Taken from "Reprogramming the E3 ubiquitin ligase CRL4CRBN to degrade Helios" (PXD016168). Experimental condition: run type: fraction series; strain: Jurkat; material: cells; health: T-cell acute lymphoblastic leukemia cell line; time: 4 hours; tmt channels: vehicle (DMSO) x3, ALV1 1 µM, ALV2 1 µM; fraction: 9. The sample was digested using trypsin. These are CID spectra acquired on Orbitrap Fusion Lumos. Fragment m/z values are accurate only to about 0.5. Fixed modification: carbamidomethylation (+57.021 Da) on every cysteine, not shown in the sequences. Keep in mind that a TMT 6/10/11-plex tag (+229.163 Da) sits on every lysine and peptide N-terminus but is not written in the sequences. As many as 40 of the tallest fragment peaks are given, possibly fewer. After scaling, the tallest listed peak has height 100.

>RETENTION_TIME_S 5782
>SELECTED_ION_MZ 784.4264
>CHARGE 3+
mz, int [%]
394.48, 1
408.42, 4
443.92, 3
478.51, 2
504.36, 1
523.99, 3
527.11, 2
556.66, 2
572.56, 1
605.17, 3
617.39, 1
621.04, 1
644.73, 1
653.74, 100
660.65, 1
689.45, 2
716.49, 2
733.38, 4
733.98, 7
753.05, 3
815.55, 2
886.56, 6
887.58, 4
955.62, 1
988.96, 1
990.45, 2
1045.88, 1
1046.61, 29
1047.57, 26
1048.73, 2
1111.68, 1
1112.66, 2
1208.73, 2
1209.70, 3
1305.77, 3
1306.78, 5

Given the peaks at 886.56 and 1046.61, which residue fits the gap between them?
That is a gap of 160.05, so it matches cysteine (C) with carbamidomethylation (residue mass 160.03).

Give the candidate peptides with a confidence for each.
#1 VLCNVACPPPPVEGQQK, probability 99%

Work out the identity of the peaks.
1111.68 -> y8 | 1208.73 -> y9 | 605.17 -> y9^2 | 1305.77 -> y10 | 653.74 -> y10^2 | 733.38 -> y11^2 | 716.49 -> b4 | 815.55 -> b5 | 408.42 -> b5^2 | 886.56 -> b6 | 443.92 -> b6^2 | 1046.61 -> b7 | 523.99 -> b7^2 | 887.58 -> b6+i